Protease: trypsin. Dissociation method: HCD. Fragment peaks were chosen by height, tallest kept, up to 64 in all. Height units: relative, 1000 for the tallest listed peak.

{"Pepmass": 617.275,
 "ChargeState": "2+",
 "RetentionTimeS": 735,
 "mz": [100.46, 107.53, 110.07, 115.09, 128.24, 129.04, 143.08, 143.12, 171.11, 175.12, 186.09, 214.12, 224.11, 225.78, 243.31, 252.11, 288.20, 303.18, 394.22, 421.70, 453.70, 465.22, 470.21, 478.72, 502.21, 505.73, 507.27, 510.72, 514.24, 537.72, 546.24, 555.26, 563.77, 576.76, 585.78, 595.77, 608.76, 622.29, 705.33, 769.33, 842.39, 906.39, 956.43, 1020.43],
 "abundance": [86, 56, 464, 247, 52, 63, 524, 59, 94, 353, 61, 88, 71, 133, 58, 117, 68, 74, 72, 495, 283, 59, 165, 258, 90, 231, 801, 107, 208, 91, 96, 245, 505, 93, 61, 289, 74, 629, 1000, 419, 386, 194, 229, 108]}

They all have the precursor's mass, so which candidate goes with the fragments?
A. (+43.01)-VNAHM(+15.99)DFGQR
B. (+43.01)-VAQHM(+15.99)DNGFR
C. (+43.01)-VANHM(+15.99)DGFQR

Answer: C
Matched b and y ion counts: 10 for A, 6 for B and 13 for C.

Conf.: strong, 90%
Explained peaks: y6-CH4SO (705.33), y4 (507.27), y5 (622.29), b1 (143.08), y7-CH4SO^2 (421.70), immonium H (110.07), y6 (769.33), y7-CH4SO (842.39), y1 (175.12), y7^2 (453.70), y8-CH4SO^2 (478.72), a1 (115.09), y8-CH4SO (956.43), y9-CH4SO^2 (514.24), y7 (906.39), int. NH (252.11), y8 (1020.43), y8^2 (510.72), y9^2 (546.24), y9-NH3^2 (537.72), y8-NH3^2 (502.21), b2 (214.12), parent-NH3^2 (608.76), y2 (303.18), int. NH-CO (224.11), int. AN (186.09), b4 (465.22)